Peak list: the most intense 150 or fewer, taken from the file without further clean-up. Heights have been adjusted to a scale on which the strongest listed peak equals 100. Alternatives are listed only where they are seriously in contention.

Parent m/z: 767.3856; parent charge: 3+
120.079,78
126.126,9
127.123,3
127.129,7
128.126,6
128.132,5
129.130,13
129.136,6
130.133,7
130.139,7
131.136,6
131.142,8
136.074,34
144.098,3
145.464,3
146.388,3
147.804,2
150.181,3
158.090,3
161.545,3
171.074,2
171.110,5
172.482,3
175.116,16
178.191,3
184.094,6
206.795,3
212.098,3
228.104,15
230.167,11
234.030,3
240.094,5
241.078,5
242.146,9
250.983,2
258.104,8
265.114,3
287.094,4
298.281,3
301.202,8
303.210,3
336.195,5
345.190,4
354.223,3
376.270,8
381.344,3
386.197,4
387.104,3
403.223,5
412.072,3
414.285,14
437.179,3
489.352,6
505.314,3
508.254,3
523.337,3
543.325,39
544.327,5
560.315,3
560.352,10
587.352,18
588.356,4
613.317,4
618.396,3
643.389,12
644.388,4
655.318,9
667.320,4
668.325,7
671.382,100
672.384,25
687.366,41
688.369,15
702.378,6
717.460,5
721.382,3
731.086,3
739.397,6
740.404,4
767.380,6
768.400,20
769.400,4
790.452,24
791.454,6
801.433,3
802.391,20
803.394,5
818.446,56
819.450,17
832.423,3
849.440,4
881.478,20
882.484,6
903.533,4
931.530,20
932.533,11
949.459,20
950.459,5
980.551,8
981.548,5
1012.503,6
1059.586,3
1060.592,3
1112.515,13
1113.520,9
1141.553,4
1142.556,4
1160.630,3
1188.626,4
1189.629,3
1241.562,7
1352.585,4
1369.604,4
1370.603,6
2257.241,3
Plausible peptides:
- [TMT6plex]-ALEQFLQEYFDGNLK[Succinyl]R | 90%
Modifications: a TMT 6/10/11-plex tag on the N-terminus and succinylation on K15 | Formula: C102[13C]4H159N24[15N]O32 | Precursor mass error: -14.7 ppm | Explained intensity: 72% | Backbone bonds with an ion: 13 of 15 | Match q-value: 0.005 | Protein's organism: Mus musculus
Ion assignments: 120.079: Imm-F; 126.126: reporter ion; 127.123: reporter ion; 127.129: reporter ion; 128.126: reporter ion; 128.132: reporter ion; 129.130: reporter ion; 129.136: reporter ion; 130.133: reporter ion; 130.139: reporter ion; 131.136: reporter ion; 131.142: reporter ion; 136.074: Imm-Y; 158.090: y1-NH3; 175.116: y1; 230.167: cleaved tag; 240.094: EQ-H2O internal; 242.146: LQ internal; 258.104: EQ internal; 287.094: DGN internal; 301.202: b1; 386.197: y2-NH3; 403.223: y2; 414.285: b2; 543.325: b3; 544.327: b3 isotope; 613.317: y4-NH3; 643.389: a4; 644.388: a4 isotope; 667.320: y15+++; 671.382: b4; 672.384: b4 isotope; 687.366: y5; 688.369: y5 isotope; 767.380: p+++; 790.452: a5; 791.454: a5 isotope; 802.391: y6; 803.394: y6 isotope; 818.446: b5; 819.450: b5 isotope; 903.533: a6; 931.530: b6; 932.533: b6 isotope; 949.459: y7; 950.459: y7 isotope; 1059.586: b7; 1060.592: b7 isotope; 1112.515: y8; 1113.520: y8 isotope; 1160.630: a8; 1188.626: b8; 1189.629: b8 isotope; 1241.562: y9; 1352.585: y10-NH3; 1369.604: y10; 1370.603: y10 isotope

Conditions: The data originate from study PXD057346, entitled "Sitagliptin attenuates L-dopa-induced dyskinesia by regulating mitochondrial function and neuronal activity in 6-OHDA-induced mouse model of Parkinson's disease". The sample under study is from Mus musculus. Experimental condition: run type: fraction series; material: striatum; mixed conditions: vehicle + L-dopa and sitagliptin + L-dopa; fraction: fraction 05. Proteins were proteolysed with trypsin. How were the spectra acquired? On Orbitrap Exploris 240, using HCD.